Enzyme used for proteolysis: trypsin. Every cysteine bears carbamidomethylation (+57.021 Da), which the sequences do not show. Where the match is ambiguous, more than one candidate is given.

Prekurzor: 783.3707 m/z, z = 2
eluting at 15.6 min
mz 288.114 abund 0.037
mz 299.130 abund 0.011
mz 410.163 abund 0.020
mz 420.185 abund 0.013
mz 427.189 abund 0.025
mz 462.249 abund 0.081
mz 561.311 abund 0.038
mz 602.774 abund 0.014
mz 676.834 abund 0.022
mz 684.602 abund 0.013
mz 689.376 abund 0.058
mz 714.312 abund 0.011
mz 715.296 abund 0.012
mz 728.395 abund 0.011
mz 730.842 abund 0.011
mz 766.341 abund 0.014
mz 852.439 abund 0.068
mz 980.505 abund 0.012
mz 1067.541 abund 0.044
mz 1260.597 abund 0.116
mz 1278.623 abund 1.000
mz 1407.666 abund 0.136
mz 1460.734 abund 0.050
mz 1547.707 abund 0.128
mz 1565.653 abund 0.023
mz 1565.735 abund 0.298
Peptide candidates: {"SAEPNSQYQVDTVK": "99%"}
Theoretical neutral mass: 1564.7369 Da
Error: -6.4 ppm
Share of listed intensity explained: 86%
Bonds covered: 8 of 13
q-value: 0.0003
Measured neutral mass: 1564.727 Da
Peptide ends: one end was not made by the enzyme
Order not fixed by the main ion series: S1-A2, P4-N5, D11-K14
Labelled peaks: b3+ at 288.114, internal PNS at 299.130, internal QYQ at 420.185, internal PNSQ at 427.189, y4+ at 462.249, y5+ at 561.311, y6+ at 689.376, b7+ at 714.312, y13-H2O++ at 730.842, y7+ at 852.439, y8+ at 980.505, y9+ at 1067.541, y11-H2O+ at 1260.597, y11+ at 1278.623, y12+ at 1407.666, precursor+ at 1565.735